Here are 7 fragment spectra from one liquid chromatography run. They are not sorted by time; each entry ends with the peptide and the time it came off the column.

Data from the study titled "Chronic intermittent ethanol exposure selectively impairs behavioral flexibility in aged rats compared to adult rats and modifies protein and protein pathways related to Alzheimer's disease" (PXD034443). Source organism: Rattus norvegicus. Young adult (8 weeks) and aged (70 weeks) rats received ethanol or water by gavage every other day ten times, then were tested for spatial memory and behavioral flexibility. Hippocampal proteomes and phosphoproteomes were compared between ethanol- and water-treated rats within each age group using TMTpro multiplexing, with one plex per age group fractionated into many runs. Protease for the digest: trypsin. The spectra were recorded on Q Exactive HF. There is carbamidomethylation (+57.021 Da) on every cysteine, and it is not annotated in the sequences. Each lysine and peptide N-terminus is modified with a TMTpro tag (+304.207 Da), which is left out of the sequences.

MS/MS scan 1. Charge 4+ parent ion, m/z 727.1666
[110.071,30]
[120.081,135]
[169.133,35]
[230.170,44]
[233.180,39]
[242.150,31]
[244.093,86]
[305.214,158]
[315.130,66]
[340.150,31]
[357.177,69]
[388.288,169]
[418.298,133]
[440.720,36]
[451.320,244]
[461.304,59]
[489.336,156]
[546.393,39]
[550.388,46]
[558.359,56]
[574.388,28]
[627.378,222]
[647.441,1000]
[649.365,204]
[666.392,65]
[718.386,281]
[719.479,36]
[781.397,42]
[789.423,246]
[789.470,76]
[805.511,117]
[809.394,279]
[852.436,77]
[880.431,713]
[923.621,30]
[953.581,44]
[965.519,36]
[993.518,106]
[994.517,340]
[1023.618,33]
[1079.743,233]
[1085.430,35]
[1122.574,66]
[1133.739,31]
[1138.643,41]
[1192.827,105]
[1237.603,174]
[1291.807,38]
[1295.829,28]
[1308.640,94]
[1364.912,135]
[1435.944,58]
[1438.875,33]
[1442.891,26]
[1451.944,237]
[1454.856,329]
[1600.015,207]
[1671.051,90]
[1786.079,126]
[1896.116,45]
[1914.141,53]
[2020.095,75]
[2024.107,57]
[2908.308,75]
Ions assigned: 120.081 = imm(F) | 242.150 = int LQ | 244.093 = int QD | 305.214 = tag ion | 315.130 = int QDA | 357.177 = int LQD | 418.298 = b1 | 451.320 = y1 | 489.336 = b2 | 546.393 = int LK | 550.388 = y2 | 647.441 = y3 | 649.365 = b3 | 781.397 = a4 | 809.394 = b4 | 852.436 = a5 | 880.431 = b5 | 965.519 = a6 | 993.518 = b6 | 1079.743 = y4 | 1192.827 = y5 | 1364.912 = y7 | 1451.944 = y8 | 1896.116 = y12-NH3
ID: LACCALQDAFSATLKPVK
Assignment confidence: 99%
Elution time: 87.4 minutes

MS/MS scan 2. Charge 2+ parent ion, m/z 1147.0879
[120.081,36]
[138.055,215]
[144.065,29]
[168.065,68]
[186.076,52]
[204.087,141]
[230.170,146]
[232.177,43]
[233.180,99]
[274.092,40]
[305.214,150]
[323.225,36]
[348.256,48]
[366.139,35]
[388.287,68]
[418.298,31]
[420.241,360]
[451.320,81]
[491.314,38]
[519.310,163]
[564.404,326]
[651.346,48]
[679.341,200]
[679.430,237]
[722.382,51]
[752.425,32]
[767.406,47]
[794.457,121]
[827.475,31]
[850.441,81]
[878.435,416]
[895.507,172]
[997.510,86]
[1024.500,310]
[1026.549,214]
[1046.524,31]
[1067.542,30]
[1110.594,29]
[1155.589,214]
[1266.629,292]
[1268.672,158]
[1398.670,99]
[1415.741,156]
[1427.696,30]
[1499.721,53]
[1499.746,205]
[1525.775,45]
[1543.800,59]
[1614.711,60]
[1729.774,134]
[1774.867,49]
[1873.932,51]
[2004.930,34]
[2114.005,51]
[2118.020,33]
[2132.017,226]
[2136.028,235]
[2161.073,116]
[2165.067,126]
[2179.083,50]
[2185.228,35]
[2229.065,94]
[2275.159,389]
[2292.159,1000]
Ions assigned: 120.081 = imm(F) | 305.214 = tag ion | 420.241 = b1 | 491.314 = a2 | 519.310 = b2 | 564.404 = y2 | 651.346 = a3 | 679.341 = b3 | 679.430 = y3 | 794.457 = y4 | 850.441 = a5 | 878.435 = b5 | 895.507 = y5 | 1026.549 = y6 | 1155.589 = y7 | 1268.672 = y8 | 1398.670 = b9 | 1415.741 = y9 | 1499.721 = b10 | 1525.775 = y10-H2O | 1543.800 = y10 | 1729.774 = b12 | 1774.867 = y12 | 1873.932 = y13
ID: DVCAQFLEMTDDKL
Assignment confidence: 99%
Elution time: 91.7 minutes

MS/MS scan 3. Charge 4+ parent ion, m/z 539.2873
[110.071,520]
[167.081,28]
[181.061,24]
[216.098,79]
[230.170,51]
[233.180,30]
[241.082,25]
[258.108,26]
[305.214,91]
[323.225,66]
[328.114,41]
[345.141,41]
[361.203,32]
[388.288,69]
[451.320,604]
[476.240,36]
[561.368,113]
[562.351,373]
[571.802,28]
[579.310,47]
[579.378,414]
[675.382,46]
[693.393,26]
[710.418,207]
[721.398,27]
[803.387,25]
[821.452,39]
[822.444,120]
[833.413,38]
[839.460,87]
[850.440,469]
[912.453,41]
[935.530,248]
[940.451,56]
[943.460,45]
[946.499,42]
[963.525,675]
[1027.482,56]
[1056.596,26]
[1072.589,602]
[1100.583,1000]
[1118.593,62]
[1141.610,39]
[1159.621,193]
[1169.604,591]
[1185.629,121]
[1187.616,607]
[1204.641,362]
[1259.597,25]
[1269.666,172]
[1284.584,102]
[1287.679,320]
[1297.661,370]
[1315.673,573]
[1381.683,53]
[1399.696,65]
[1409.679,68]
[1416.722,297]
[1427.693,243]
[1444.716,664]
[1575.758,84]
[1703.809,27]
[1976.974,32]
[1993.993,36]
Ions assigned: 110.071 = imm(H) | 216.098 = int SQ | 258.108 = int QE | 305.214 = tag ion | 345.141 = int SQE | 361.203 = b3(2+) | 451.320 = y1 | 561.368 = y2-H2O | 562.351 = y2-NH3 | 579.378 = y2 | 710.418 = y3 | 721.398 = b3 | 821.452 = y4-H2O | 822.444 = a4 | 833.413 = b4-NH3 | 839.460 = y4 | 850.440 = b4 | 935.530 = a5 | 946.499 = b5-NH3 | 963.525 = b5 | 1072.589 = a6 | 1100.583 = b6 | 1159.621 = a7 | 1169.604 = b7-H2O | 1187.616 = b7 | 1287.679 = y8-NH3 | 1297.661 = b8-H2O | 1315.673 = b8 | 1416.722 = y9-NH3 | 1427.693 = b9-NH3 | 1444.716 = b9 | 1575.758 = b10 | 1703.809 = b11
ID: RMEELHSQEMQK
Assignment confidence: 99%
Elution time: 31.8 minutes

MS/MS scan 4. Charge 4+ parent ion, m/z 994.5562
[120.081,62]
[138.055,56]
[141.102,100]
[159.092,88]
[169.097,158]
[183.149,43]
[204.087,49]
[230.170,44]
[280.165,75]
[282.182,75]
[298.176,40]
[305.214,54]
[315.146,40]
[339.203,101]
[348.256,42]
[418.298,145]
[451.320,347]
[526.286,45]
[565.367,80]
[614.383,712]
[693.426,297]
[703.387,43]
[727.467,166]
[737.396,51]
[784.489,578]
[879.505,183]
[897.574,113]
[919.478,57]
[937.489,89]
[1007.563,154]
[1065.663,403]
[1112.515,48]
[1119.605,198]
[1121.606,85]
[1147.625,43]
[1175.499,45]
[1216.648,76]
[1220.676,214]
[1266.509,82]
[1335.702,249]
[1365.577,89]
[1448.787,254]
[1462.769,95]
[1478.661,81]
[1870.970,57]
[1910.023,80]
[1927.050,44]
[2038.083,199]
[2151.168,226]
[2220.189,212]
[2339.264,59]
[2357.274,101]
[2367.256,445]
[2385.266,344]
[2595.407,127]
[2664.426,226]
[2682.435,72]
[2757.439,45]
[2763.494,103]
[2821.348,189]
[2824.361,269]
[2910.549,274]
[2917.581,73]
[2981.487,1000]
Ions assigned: 120.081 = imm(F) | 141.102 = int PA-CO | 159.092 = imm(W) | 169.097 = int PA | 280.165 = int PLS-H2O | 282.182 = int PAL | 298.176 = int PLS | 305.214 = tag ion | 315.146 = int QW | 339.203 = int PALG | 418.298 = b1 | 451.320 = y1 | 526.286 = int PLSVE | 565.367 = b2 | 614.383 = y2 | 693.426 = b3 | 727.467 = y3 | 784.489 = y4 | 879.505 = b4 | 897.574 = y5 | 1007.563 = b5 | 1065.663 = y7 | 1119.605 = b17(2+) | 1121.606 = b6 | 1220.676 = b7 | 1335.702 = b8 | 1448.787 = b9 | 1910.023 = b14 | 2038.083 = b15 | 2151.168 = b16 | 2220.189 = b17-H2O | 2357.274 = a18 | 2367.256 = b18-H2O | 2385.266 = b18 | 2595.407 = b20 | 2664.426 = b21-H2O | 2682.435 = b21 | 2763.494 = b22-H2O | 2910.549 = b23
ID: IFQWQNVDLPGGLHQLSFPLSVEPALGIYK
Assignment confidence: 99%
Elution time: 103.4 minutes

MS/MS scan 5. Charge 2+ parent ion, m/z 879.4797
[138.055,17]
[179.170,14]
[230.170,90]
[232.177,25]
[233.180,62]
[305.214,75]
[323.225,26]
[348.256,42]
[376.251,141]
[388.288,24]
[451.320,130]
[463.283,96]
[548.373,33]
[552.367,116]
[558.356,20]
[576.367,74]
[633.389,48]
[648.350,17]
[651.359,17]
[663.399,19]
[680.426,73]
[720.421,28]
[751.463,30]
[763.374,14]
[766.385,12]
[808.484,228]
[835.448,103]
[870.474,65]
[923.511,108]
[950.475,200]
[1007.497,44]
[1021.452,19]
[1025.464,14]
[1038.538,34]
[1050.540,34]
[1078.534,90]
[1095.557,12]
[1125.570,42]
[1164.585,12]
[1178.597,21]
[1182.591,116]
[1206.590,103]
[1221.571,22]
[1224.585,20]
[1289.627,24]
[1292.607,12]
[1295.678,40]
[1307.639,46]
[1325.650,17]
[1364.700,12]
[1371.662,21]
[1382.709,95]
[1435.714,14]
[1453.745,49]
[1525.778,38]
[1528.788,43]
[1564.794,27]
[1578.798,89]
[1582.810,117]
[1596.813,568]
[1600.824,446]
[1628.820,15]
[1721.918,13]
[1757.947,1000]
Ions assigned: 305.214 = tag ion | 348.256 = a1 | 376.251 = b1 | 451.320 = y1 | 463.283 = b2 | 548.373 = a3 | 552.367 = y2 | 558.356 = b3-H2O | 576.367 = b3 | 633.389 = b4 | 663.399 = y3-NH3 | 680.426 = y3 | 720.421 = b5 | 751.463 = y4 | 808.484 = y5 | 835.448 = b6 | 870.474 = precursor-H2O(2+) | 923.511 = y6 | 950.475 = b7 | 1007.497 = b8 | 1038.538 = y7 | 1050.540 = a9 | 1078.534 = b9 | 1125.570 = y8 | 1164.585 = y9-H2O | 1178.597 = a10 | 1182.591 = y9 | 1206.590 = b10 | 1289.627 = b11-H2O | 1295.678 = y10 | 1307.639 = b11 | 1364.700 = y11-H2O | 1382.709 = y11 | 1757.947 = precursor
ID: ASLGSDDGAQTK
Assignment confidence: 99%
Elution time: 38.0 minutes

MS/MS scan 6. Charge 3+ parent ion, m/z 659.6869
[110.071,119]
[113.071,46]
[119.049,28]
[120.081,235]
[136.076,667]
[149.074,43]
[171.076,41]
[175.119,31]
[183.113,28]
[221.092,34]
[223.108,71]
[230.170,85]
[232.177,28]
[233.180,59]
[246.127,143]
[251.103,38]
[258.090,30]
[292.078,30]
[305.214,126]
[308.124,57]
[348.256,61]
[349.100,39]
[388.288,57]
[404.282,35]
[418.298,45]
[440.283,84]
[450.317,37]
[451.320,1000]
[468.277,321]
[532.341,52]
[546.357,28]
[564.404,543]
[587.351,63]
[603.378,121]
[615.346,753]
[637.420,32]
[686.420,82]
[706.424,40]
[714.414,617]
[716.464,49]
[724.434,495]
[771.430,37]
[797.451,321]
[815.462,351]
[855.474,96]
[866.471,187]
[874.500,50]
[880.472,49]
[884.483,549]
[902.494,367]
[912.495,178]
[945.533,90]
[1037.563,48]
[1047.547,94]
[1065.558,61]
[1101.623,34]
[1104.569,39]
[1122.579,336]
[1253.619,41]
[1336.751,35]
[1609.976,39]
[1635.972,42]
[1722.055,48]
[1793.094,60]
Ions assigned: 120.081 = imm(F) | 136.076 = imm(Y) | 221.092 = int YG | 223.108 = int SY-CO | 251.103 = int SY | 292.078 = int MC | 305.214 = tag ion | 308.124 = int SYG | 349.100 = int GMC | 440.283 = a1 | 451.320 = y1 | 468.277 = b1 | 564.404 = y2 | 587.351 = a2 | 615.346 = b2 | 686.420 = a3 | 706.424 = y3-H2O | 714.414 = b3 | 724.434 = y3 | 797.451 = b4-H2O | 815.462 = b4 | 855.474 = y4 | 874.500 = a5 | 884.483 = b5-H2O | 902.494 = b5 | 912.495 = y5 | 1037.563 = a6 | 1047.547 = b6-H2O | 1065.558 = b6 | 1104.569 = b7-H2O | 1122.579 = b7 | 1253.619 = b8
ID: YFVTSYGMCLK
Assignment confidence: 99%
Elution time: 81.7 minutes

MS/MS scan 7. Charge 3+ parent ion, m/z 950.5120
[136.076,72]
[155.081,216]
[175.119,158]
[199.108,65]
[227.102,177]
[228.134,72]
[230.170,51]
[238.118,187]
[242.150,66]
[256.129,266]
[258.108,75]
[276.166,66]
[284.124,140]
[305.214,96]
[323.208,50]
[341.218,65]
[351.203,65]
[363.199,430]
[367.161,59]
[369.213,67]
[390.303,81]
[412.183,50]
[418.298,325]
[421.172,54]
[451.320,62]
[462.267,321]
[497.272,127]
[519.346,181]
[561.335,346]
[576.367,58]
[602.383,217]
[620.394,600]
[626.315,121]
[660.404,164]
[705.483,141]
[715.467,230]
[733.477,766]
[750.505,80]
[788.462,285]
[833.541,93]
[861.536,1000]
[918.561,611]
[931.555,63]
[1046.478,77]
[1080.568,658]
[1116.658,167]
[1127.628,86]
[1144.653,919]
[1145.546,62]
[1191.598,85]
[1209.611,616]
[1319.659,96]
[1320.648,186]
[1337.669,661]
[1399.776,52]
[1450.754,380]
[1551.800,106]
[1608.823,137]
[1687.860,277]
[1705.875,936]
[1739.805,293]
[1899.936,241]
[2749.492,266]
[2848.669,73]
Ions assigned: 136.076 = imm(Y) | 155.081 = int GP | 175.119 = y1 | 199.108 = int PE-CO | 227.102 = int PE | 228.134 = int QV | 238.118 = int PGT-H2O | 242.150 = int IQ | 256.129 = int PGT | 258.108 = int QE | 276.166 = y2 | 284.124 = int GPE | 305.214 = tag ion | 363.199 = y3 | 369.213 = int PGTL | 390.303 = a1 | 412.183 = int QGPE | 418.298 = b1 | 421.172 = int QEY | 462.267 = y4 | 497.272 = int PGTLQ | 519.346 = b2 | 561.335 = y5 | 602.383 = b3-H2O | 620.394 = b3 | 626.315 = int PGTLQE | 660.404 = y6 | 705.483 = a4 | 715.467 = b4-H2O | 733.477 = b4 | 788.462 = y7 | 833.541 = a5 | 861.536 = b5 | 918.561 = b6 | 1080.568 = y9 | 1116.658 = a8 | 1127.628 = b8-NH3 | 1144.653 = b8 | 1191.598 = y10-H2O | 1209.611 = y10 | 1319.659 = y11-H2O | 1320.648 = y11-NH3 | 1337.669 = y11 | 1399.776 = b11 | 1450.754 = y12 | 1551.800 = y13 | 1608.823 = y14 | 1687.860 = y15-H2O | 1705.875 = y15
ID: ITTIQGPEPGTLQEYEQVVVSTR
Assignment confidence: 99%
Elution time: 88.7 minutes